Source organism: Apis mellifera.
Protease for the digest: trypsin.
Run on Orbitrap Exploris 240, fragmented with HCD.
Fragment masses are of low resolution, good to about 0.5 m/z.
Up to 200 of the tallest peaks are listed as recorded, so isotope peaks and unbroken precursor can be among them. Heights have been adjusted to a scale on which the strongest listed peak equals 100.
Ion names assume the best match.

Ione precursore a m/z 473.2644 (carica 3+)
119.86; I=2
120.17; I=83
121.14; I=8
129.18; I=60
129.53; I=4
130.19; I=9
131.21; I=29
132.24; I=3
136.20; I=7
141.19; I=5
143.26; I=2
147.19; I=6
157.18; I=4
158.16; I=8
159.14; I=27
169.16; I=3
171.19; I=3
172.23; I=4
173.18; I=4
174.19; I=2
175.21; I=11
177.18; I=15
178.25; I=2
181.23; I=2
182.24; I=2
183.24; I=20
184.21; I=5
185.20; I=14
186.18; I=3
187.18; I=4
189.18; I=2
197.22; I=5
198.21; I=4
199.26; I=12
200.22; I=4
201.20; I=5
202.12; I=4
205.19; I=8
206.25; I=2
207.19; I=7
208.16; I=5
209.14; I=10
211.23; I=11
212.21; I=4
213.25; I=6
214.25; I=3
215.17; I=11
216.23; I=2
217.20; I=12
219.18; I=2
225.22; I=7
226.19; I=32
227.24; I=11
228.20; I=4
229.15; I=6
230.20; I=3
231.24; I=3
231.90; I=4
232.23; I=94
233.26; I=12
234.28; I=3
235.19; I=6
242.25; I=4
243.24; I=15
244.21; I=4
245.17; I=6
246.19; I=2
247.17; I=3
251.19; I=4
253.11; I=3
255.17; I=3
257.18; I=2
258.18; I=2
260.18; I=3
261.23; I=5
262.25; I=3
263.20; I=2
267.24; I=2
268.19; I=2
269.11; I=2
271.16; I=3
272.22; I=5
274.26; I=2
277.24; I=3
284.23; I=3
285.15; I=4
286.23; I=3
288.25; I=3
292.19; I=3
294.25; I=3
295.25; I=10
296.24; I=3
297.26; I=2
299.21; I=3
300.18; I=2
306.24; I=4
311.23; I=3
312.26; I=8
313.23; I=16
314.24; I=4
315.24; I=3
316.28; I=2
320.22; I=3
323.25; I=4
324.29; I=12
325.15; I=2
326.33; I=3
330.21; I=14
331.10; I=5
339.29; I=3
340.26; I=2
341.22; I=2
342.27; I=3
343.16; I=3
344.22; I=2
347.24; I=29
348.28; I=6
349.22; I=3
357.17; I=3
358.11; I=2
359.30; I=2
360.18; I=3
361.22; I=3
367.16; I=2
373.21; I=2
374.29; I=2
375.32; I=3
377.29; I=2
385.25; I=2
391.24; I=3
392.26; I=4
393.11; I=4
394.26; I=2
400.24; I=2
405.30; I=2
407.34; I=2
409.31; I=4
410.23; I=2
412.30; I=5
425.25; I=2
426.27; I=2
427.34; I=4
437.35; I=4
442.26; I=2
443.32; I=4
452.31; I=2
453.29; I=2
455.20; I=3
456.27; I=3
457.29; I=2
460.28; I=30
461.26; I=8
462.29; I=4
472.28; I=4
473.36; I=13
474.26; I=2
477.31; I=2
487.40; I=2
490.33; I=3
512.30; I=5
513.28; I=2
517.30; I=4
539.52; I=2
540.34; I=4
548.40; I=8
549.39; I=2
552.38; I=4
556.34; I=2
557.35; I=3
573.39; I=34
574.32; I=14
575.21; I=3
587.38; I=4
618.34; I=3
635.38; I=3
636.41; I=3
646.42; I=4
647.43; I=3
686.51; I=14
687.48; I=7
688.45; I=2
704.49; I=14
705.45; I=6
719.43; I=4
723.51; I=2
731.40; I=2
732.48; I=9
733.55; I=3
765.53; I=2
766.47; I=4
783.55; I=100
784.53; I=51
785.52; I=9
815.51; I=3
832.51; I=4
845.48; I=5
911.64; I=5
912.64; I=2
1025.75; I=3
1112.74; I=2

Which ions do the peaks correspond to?
175.21	y1
232.23	y2
347.24	y3
460.28	y4
573.39	y5
686.51	y6
783.55	y7
911.64	y8
1025.75	y9
1112.74	y10
159.14	b2
306.24	b3
635.38	b6
732.48	b7
845.48	b8
158.16	y1-NH3
215.17	y2-NH3
330.21	y3-NH3
131.21	a2
120.17	immonium F
461.26	y4 isotope
574.32	y5 isotope
687.48	y6 isotope
733.55	b7 isotope
784.53	y7 isotope
912.64	y8 isotope

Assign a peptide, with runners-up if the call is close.
TGFSNKPILIDGR
Estimated confidence: confident, 99%
Alternative assignments: none close

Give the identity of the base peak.
The ion y7 accounts for m/z 783.55: the last 7 residues (PILIDGR), charge 1+.